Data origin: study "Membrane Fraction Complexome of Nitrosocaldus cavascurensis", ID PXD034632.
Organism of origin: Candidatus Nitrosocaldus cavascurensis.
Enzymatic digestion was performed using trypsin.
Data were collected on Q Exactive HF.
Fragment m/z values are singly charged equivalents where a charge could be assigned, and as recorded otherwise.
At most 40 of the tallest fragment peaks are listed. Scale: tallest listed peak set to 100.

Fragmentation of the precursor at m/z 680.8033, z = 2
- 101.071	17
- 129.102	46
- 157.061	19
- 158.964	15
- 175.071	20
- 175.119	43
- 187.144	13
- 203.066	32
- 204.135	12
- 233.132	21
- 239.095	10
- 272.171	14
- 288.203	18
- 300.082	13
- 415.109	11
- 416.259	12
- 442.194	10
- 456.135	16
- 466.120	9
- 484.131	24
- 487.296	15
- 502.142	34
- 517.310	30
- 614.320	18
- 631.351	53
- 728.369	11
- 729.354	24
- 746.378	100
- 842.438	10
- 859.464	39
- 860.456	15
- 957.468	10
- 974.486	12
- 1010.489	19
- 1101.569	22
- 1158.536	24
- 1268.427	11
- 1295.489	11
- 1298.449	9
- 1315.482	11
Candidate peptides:
1) SDN(-nh3)SDLDNTQIR - more likely than not
Measured neutral mass: 1359.592 Da
Fragment assignments:
746.378 → y6
631.351 → y5
175.119 → y1
859.464 → y7
502.142 → b5
203.066 → b2
517.310 → y4
729.354 → y6-NH3
484.131 → b5-H2O
1158.536 → y10
175.071 → a2
288.203 → y2
614.320 → y5-NH3
101.071 → Imm-Q
300.082 → b3
974.486 → y8
416.259 → y3
415.109 → int DN(-nh3)SD
728.369 → y6-H2O
842.438 → y7-NH3
957.468 → y8-NH3